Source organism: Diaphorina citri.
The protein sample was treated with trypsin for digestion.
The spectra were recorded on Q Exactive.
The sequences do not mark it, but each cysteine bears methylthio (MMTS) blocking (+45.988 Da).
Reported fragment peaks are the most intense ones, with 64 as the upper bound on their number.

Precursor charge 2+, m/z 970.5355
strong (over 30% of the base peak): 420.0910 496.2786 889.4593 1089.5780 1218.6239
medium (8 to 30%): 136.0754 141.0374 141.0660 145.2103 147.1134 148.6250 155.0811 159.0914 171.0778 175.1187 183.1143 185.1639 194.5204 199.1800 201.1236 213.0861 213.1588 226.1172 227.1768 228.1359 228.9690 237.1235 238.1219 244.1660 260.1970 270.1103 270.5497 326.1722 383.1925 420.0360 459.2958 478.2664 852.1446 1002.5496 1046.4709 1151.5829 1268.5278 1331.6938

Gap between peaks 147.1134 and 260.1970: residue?
The spacing comes out at 113.0836. That corresponds to leucine or isoleucine (L/I), residue mass 113.0841.

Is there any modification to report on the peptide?
No modifications to list.

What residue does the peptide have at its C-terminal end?
K = lysine.

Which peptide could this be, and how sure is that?
ILGPDLLESLSDVEGAALK
Confidence: 99%
Alternative assignments: none close

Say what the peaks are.
147.11 [y1], 199.18 [a2], 227.18 [b2], 260.20 [y2], 270.11 [internal GPD], 326.17 [internal PDL], 383.19 [internal LGPD], 459.30 [y5], 478.27 [b5-H2O], 496.28 [b5], 889.46 [y9], 1002.55 [y10], 1089.58 [y11], 1218.62 [y12], 1331.69 [y13]

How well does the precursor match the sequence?
m/z (calc) = 970.5330; error = +2.6 ppm.

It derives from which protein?
Dynactin subunit 2 (LOC103515576, A0A3Q0J6F6), residues 147 to 165.